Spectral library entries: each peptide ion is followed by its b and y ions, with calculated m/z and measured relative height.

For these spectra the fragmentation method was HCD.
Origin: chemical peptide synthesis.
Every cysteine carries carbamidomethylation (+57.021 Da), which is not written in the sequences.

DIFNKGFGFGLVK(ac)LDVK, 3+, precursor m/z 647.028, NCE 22
147.1128	5	y1
229.1183	13	b2
246.1812	7	y2
361.2082	5	y3
372.2367	12	y6²⁺
376.1867	2	b3
428.7787	7	y7²⁺
457.2895	9	y8²⁺
474.2922	8	y4
513.7558	1	b9²⁺
530.8237	6	y9²⁺
542.2665	13	b10²⁺
598.8086	10	b11²⁺
644.3978	27	y5
648.3428	5	b12²⁺
725.4268	2	y13²⁺
733.3956	5	b13²⁺
743.4662	34	y6
782.4483	13	y14²⁺
822.4145	1	b7
847.4510	5	b15²⁺
855.9825	100	y15²⁺
879.4359	8	b8
913.5717	13	y8
1026.5044	6	b9
1083.5258	17	b10
1196.6099	10	b11

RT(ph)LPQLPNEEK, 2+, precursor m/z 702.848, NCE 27
147.1128	16	y1
276.1554	33	y2
338.1224	33	b2
405.1980	6	y3
451.2065	22	b3
519.2409	4	y4
565.2737	7	b9²⁺
616.2937	100	y5
676.3178	20	b5
729.3777	19	y6
789.4019	91	b6
954.4891	69	y8
1000.4976	8	b8
1067.5731	30	y9
1129.5402	24	b9
1258.5828	20	b10

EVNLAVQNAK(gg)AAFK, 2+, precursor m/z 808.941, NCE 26
147.1128	13	y1
229.1183	8	b2
294.1812	21	y2
343.1612	49	b3
365.2183	15	y3
436.2554	23	y4
456.2453	28	b4
527.2824	43	b5
581.3224	11	y10²⁺
626.3508	23	b6
637.8644	7	y11²⁺
678.3933	18	y5
694.8859	33	y12²⁺
744.4201	4	y13²⁺
749.4304	22	y6
754.4094	5	b7
863.4734	41	y7
868.4523	6	b8
939.4894	6	b9
991.5320	90	y8
1090.6003	100	y9
1161.6375	95	y10
1181.6273	7	b10
1252.6644	4	b11
1274.7216	18	y11
1323.7015	5	b12
1388.7645	12	y12

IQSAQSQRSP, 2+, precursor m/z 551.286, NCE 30
203.1026	17	y2
242.1499	47	b2
494.7440	8	y9²⁺
574.2944	6	y5
860.4221	100	y8
899.4694	9	b8
988.4807	6	y9

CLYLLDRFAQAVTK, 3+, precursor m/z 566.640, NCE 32
147.1128	9	y1
248.1605	24	y2
274.1220	20	b2
347.2289	4	y3
418.2660	4	y4
437.1853	10	b3
460.7693	5	y8²⁺
518.2827	6	y9²⁺
546.3246	2	y5
574.8248	20	y10²⁺
617.3617	2	y6
631.3668	34	y11²⁺
640.8264	2	b10²⁺
712.8984	100	y12²⁺
764.4301	1	y7
769.4405	13	y13²⁺
920.5312	1	y8
1035.5582	1	y9
1148.6422	2	y10

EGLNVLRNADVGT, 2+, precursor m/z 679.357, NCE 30
120.0655	24	y1
177.0870	28	y2
187.0713	23	b2
276.1554	6	y3
300.1554	8	b3
391.1823	2	y4
414.1983	11	b4
448.7511	5	b8²⁺
484.2696	2	b9²⁺
513.2667	17	b5
541.7831	46	b10²⁺
591.3173	6	b11²⁺
619.8280	4	b12²⁺
626.3508	7	b6
732.3635	20	y7
782.4519	8	b7
845.4476	40	y8
896.4948	8	b8
944.5160	15	y9
967.5320	14	b9
1058.5588	22	y10
1082.5588	100	b10
1181.6273	29	b11
1238.6488	8	b12

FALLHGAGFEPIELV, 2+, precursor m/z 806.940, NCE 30
118.0863	13	y1
219.1128	7	b2
231.1703	34	y2
332.1969	5	b3
360.2129	6	y3
445.2809	1	b4
457.7478	2	b9²⁺
522.2691	11	b10²⁺
570.3497	19	y5
570.7955	67	b11²⁺
582.3398	15	b5
627.3375	9	b12²⁺
639.3613	7	b6
691.8588	11	b13²⁺
710.3984	15	b7
767.4199	10	b8
914.4883	26	b9
1043.5309	100	b10
1140.5836	4	b11
1253.6677	22	b12
1382.7103	33	b13
1495.7944	1	b14

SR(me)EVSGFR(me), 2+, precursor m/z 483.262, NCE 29
189.1346	68	y1
258.1561	5	b2
387.1987	11	b3
393.2245	10	y3
439.7458	5	y7²⁺
480.2565	32	y4
573.2991	11	b5
579.3250	34	y5
630.3206	32	b6
708.3675	100	y6
777.3890	68	b7

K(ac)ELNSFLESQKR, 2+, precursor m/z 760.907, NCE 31
175.1190	28	y1
300.1554	96	b2
303.2139	13	y2
413.2395	40	b3
431.2725	8	y3
497.7694	7	y8²⁺
518.3045	42	y4
527.2824	13	b4
554.7909	10	y9²⁺
611.3329	34	y10²⁺
614.3144	8	b5
647.3471	46	y5
675.8542	12	y11²⁺
907.4996	53	y7
994.5316	81	y8
1090.5415	4	b9
1108.5746	100	y9
1221.6586	91	y10
1350.7012	25	y11